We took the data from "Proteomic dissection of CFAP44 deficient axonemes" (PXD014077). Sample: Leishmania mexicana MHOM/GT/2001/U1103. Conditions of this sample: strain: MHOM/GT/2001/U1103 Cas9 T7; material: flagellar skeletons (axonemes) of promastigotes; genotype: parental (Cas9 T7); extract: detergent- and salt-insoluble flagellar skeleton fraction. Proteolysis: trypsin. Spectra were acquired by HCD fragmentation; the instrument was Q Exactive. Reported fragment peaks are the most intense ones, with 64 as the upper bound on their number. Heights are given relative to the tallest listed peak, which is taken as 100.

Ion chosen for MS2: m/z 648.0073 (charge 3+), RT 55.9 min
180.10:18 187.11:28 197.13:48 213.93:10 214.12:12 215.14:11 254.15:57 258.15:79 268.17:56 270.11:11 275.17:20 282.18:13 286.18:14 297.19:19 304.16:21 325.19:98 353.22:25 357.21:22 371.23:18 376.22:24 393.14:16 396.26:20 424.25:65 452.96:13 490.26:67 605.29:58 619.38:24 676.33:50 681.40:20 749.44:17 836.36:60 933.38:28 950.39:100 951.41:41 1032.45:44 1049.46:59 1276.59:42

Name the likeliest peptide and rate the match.
VSVALPVGAVVNC[Carbamidomethyl]ADNTGAK, 0.99

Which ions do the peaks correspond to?
- 275.17: y3 +GAK
- 376.22: y4 +T
- 490.26: y5 +N
- 605.29: y6 +D
- 676.33: y7 +A
- 836.36: y8 +C[Carbamidomethyl]
- 1049.46: y10 +VN
- 1276.59: y13 +GAV
- 187.11: b2 +VS
- 286.18: b3 +V
- 357.21: b4 +A
- 258.15: y3-NH3
- 180.10: y4-NH3++
- 933.38: y9-NH3
- 1032.45: y10-NH3
- 268.17: b3-H2O
- 197.13: int PV
- 214.12: int VN
- 254.15: int PVG
- 282.18: int ALP
- 325.19: int PVGA
- 371.23: int SVAL
- 424.25: int PVGAV

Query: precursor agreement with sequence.
The expected m/z is 648.0069, making the error +0.6 ppm.

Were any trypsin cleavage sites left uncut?
Zero.

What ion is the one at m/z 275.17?
Ion: y3. m/z: 275.17. Corresponds to the last 3 residues (GAK), charge 1+.

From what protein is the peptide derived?
Putative 60S ribosomal protein L23 (LMXM_34_3790, E9B6Q7), residues 15 to 34.